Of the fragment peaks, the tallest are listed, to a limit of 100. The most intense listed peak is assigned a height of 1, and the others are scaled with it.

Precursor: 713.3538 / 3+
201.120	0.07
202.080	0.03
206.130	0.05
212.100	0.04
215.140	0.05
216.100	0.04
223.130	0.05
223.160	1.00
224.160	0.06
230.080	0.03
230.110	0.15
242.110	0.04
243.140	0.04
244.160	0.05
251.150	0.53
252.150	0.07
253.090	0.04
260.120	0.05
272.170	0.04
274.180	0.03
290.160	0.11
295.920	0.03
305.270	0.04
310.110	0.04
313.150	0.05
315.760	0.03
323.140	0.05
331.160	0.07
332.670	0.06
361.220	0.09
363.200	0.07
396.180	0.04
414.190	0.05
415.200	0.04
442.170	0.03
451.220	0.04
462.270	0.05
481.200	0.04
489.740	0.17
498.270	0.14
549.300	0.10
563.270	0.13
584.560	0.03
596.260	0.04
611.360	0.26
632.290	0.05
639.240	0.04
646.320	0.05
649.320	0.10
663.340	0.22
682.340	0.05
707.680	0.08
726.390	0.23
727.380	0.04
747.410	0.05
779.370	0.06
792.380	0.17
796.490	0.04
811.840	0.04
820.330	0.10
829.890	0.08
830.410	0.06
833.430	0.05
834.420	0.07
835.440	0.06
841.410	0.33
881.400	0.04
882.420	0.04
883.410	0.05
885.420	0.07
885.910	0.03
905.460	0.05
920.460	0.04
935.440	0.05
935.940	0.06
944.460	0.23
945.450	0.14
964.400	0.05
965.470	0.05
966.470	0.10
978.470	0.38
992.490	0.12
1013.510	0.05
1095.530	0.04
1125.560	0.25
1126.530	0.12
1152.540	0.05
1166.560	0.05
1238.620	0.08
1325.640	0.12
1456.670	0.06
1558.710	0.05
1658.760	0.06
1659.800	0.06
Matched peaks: int. IT (215.140); b2 (251.150); int. HD (253.090); int. TQT-H2O (313.150); int. TQT (331.160); b6-H2O++ (332.670); y3 (361.220); int. HDDI (481.200); y8++ (489.740); y4 (498.270); y9++ (563.270); y5 (611.360); b11++ (649.320); y11++ (663.340); b6 (682.340); precursor-NH3+++ (707.680); y6 (726.390); y13++ (779.370); y14++ (829.890); y7 (841.410); b8-H2O (882.420); b8-NH3 (883.410); y15-NH3++ (885.420); y16-H2O++ (935.440); y16-NH3++ (935.940); y16++ (944.460); y8 (978.470); y17-NH3++ (992.490); b9 (1013.510); y9 (1125.560); y10 (1238.620); y11 (1325.640)
What it could be:
1. HITQTTMSLFHDDIHSVR - 0.99
Modifications: none
Monoisotopic mass: 2137.0375 Da
Share of listed intensity explained: 49%
Bonds covered: 13 of 17
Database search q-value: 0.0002
Peptide ends: one end was not made by the enzyme
Residues the ladder does not order: H1-I2, T3-Q4, S16-R18

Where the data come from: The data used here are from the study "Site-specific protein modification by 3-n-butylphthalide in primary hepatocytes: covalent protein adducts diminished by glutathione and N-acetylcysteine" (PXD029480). Origin (species): Rattus norvegicus. Proteins were digested with trypsin. Acquisition was done on Q Exactive HF-X.